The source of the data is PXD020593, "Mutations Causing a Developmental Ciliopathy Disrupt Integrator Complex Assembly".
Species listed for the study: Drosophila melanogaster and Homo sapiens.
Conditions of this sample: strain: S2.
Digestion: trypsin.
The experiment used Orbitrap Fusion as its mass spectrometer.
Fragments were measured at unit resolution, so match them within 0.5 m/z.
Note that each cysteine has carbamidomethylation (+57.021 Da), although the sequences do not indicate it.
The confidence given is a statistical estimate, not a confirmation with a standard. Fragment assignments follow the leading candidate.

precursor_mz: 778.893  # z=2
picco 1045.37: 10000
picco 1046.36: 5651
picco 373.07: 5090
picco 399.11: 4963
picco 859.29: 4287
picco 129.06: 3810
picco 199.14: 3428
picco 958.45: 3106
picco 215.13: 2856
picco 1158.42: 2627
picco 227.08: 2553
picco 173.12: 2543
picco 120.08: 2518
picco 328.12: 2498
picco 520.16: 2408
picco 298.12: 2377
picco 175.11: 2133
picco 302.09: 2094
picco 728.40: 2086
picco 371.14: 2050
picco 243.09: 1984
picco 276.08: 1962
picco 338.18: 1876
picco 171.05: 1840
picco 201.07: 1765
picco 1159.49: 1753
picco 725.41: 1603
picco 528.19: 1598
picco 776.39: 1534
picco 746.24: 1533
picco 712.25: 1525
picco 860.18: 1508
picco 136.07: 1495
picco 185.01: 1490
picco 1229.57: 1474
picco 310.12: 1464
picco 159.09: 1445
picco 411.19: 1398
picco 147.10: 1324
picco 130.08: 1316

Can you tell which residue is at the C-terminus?
R, arginine.

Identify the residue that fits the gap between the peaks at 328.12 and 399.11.
Delta = 70.99; match: alanine (A) (residue mass 71.04).

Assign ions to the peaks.
y1 (175.11) | y5 (712.25) | y6 (859.29) | y7 (958.45) | y8 (1045.37) | y9 (1158.42) | y10 (1229.57) | y12^2 (728.40) | b2 (199.14) | b3 (328.12) | b4 (399.11) | b3-H2O (310.12) | a2 (171.05) | a4 (371.14) | imm(F) (120.08) | imm(Y) (136.07) | y6+i (860.18) | y8+i (1046.36) | y9+i (1159.49)

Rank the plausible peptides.
TPEAISVFTLYCR (prob. 0.99)

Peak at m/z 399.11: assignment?
At m/z 399.11 the ion is b4, which denotes the first 4 residues (TPEA), charge 1+.